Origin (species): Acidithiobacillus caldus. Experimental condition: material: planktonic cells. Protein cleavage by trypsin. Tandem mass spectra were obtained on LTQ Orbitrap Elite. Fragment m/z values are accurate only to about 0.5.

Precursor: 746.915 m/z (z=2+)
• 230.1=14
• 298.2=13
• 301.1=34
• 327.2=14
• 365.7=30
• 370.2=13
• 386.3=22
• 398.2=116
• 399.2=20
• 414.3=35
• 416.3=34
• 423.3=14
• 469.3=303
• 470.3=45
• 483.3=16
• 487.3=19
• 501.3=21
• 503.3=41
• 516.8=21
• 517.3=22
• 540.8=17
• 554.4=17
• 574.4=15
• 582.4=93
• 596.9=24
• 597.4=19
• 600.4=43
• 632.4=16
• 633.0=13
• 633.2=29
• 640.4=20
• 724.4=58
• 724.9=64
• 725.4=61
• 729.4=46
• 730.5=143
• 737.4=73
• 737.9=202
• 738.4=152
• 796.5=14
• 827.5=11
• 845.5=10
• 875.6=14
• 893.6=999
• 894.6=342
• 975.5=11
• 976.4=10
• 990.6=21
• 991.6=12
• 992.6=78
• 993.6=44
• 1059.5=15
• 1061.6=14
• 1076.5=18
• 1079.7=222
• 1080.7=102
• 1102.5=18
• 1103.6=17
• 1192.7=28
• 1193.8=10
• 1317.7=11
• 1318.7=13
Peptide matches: {"TGAAISVPVGHGTLGR": 0.99}
Modified residues: none | Formula: C64H109N21O20 | Theoretical neutral mass: 1491.8158 Da | Explained intensity: 60% | Protein match: ATP synthase subunit beta (atpD, A0A1E7YWP9) | Neutral mass: 1491.815 Da
Fragment annotation: 301.1 (b4+); 386.3 (a5+); 414.3 (b5+); 501.3 (b6+); 503.3 (y5+); 582.4 (b7-H2O+); 596.9 (y12++); 600.4 (b7+); 640.4 (y6+); 737.9 (p-H2O++); 893.6 (y9+); 894.6 (y9+ iso1); 990.6 (b11+); 991.6 (b11+ iso1); 992.6 (y10+); 993.6 (y10+ iso1); 1079.7 (y11+); 1080.7 (y11+ iso1); 1192.7 (y12+); 1193.8 (y12+ iso1); 1318.7 (b15+)